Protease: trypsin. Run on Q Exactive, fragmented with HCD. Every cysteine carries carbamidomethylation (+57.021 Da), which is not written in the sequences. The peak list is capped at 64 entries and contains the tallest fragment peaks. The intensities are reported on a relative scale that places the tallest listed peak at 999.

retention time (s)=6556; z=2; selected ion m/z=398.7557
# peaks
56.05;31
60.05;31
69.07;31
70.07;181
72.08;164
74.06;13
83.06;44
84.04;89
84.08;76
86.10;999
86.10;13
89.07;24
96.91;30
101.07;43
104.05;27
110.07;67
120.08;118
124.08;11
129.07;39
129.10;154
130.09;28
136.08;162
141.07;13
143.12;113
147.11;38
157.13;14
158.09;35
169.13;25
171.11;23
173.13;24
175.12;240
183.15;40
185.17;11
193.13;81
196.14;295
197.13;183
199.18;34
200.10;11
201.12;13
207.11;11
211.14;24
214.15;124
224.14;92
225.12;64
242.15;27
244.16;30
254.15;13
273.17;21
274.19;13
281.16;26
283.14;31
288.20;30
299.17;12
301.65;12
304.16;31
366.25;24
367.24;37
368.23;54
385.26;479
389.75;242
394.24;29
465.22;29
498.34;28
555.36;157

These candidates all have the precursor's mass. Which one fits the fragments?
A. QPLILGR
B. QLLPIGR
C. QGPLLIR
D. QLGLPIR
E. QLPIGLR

The answer is QLGLPIR, option D.

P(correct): 0.99
Identified fragments: 70.07 [imm(P)], 84.04 [imm(Q-NH3)], 86.10 [imm(L/I)], 101.07 [a1], 143.12 [int LG-CO], 158.09 [y1-NH3], 171.11 [int LG], 175.12 [y1], 183.15 [int LP-CO], 211.14 [int LP], 214.15 [a2], 224.14 [b2-H2O], 225.12 [b2-NH3], 242.15 [b2], 281.16 [b3-H2O], 288.20 [y2], 299.17 [b3], 368.23 [y3-NH3], 385.26 [y3], 389.75 [p-H2O^2], 394.24 [b4-H2O], 498.34 [y4], 555.36 [y5]